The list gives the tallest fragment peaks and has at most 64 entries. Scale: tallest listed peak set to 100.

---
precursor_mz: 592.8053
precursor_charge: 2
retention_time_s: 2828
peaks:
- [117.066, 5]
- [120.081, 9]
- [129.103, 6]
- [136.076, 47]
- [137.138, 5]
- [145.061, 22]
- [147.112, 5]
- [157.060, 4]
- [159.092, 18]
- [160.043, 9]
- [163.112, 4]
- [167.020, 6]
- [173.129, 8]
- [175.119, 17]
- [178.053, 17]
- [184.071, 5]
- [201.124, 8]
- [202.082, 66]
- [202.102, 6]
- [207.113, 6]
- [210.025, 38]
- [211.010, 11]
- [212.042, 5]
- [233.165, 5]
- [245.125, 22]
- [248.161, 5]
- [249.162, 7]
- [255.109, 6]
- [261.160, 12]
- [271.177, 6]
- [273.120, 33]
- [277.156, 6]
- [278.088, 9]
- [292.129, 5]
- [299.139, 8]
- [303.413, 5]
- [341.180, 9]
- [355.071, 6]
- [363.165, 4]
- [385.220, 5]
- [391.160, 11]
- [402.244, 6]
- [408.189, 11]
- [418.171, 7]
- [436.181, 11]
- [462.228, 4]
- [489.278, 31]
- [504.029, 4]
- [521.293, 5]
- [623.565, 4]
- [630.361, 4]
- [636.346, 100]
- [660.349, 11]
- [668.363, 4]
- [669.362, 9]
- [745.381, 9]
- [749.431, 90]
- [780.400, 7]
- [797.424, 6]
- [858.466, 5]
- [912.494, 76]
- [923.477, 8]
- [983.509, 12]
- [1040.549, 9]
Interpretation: SGGAYLFSNLR, very strong, 99%
Calculated mass: 1183.5986 Da
Error: -2.1 ppm
Bonds covered: 8 of 10
Residues whose order the peaks leave open: S1-G2, N9-L10
What each peak is: y1+ +R = 175.119; y3+ +NL = 402.244; y4+ +S = 489.278; y5+ +F = 636.346; y6+ +L = 749.431; y7+ +Y = 912.494; y9+ +GA = 1040.549; b2+ +SG = 145.061; b3+ +G = 202.082; b4+ +A = 273.120; b5+ +Y = 436.181; y2-NH3+ = 271.177; y3-NH3+ = 385.220; b3-H2O+ = 184.071; b4-H2O+ = 255.109; b5-H2O+ = 418.171; a2+ = 117.066; a4+ = 245.125; a5+ = 408.189; LF-CO internal = 233.165; YL-CO internal = 249.162; LF internal = 261.160; YL internal = 277.156; GAY internal = 292.129; imm F = 120.081; imm Y = 136.076

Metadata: Digestion protease: trypsin. These are HCD spectra acquired on Q Exactive.